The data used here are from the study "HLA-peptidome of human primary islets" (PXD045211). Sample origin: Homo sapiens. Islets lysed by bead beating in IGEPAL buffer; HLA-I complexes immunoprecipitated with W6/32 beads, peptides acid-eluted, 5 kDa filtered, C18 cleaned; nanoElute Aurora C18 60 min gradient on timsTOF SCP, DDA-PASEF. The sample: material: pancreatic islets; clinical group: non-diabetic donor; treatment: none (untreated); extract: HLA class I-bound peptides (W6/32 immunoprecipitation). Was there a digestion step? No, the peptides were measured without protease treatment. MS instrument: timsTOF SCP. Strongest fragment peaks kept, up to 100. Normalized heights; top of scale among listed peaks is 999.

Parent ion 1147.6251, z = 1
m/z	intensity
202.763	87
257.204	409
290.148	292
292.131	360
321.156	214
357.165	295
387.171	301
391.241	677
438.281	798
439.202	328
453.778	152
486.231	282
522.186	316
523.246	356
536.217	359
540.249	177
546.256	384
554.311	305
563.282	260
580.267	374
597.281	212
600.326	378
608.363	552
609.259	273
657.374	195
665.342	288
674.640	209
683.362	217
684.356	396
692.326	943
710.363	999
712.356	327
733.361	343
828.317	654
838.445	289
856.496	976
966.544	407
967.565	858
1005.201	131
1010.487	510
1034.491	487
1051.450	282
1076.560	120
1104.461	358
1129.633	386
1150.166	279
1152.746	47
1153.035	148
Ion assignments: y3 +KKY 438.281 | y5 +GI 608.363 | y7 +FT 856.496 | b2 +YQ 292.131 | b3 +F 439.202 | b4 +T 540.249 | b5 +G 597.281 | b6 +I 710.363 | b7 +K 838.445 | b8 +K 966.544 | b6-18 692.326 | precursor-18 1129.633
Call: YQFTGIKKY
Est. probability: 0.99
Lower-ranked matches: nothing close
Mods: none
Chemical formula: C56H82N12O14
Theoretical neutral mass: 1146.6073 Da
Precursor mass error: +9.1 ppm
Share of listed intensity explained: 36%
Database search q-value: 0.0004
Protein: ATP synthase F(0) complex subunit k, mitochondrial (ATP5MK, Q96IX5)
Protein's organism: Homo sapiens
Precursor neutral mass: 1146.618 Da
Order not fixed by the main ion series: Y1-Q2